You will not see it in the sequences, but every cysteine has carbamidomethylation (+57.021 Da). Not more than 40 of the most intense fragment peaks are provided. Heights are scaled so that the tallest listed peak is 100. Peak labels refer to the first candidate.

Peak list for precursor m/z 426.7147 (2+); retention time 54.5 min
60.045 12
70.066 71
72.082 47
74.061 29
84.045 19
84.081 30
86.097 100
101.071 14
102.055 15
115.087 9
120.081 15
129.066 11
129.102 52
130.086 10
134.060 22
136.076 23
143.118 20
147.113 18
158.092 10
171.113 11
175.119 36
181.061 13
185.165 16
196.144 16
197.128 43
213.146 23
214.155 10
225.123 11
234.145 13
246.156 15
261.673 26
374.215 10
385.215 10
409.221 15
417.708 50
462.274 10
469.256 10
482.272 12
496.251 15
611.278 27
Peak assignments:
y1 +R 175.12
y2 +A 246.16
y3 +Y 409.22
y4 +S 496.25
y5 +D 611.28
y1-NH3 158.09
b2-NH3 225.12
a1 101.07
a2 214.16
precursor-H2O²⁺ 417.71
immonium S 60.05
immonium Q-NH3 84.05
immonium L/I 86.10
immonium Y 136.08
Candidate sequences:
#1 QLDSYAR, near certain
PTMs: none; Elemental formula: C36H57N11O13; Calculated mass: 851.4137 Da; Explained intensity: 39%; Bonds covered: 5 of 6; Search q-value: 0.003; Neutral mass: 851.415 Da

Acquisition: Sample details: organism: Synechococcus; treatment: uninfected. The digestion used trypsin. Fragmentation by HCD; spectra measured on Q Exactive.